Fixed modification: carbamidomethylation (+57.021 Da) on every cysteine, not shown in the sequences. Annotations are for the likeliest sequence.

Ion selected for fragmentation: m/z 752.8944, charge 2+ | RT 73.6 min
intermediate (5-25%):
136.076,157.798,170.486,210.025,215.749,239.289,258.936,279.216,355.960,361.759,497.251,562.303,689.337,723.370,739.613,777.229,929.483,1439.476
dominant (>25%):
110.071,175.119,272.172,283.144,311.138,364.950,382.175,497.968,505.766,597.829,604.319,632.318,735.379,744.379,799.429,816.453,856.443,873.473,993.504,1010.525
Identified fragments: y1 (175.119) | y2 (272.172) | y6 (816.453) | y7 (873.473) | y8 (1010.525) | y8^2+ (505.766) | y9^2+ (562.303) | y10^2+ (597.829) | b2 (311.138) | b3 (382.175) | b5 (632.318) | b6 (689.337) | y7-NH3 (856.443) | y8-NH3 (993.504) | y8-NH3^2+ (497.251) | a2 (283.144) | a5 (604.319) | p-NH3^2+ (744.379) | immonium H (110.071) | immonium Y (136.076)
Likeliest peptide: YFALHGPQYRPR (0.99)
Chemical formula: C71H101N21O16
Theoretical neutral mass: 1503.7735 Da
Explained intensity: 69%
Backbone bonds with an ion: 7 of 11

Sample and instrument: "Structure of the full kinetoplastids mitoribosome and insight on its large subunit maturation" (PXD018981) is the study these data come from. The study covers Leishmania tarentolae and Trypanosoma cruzi cruzi. The peptides come from proteins digested with trypsin. Instrument of acquisition: Q Exactive.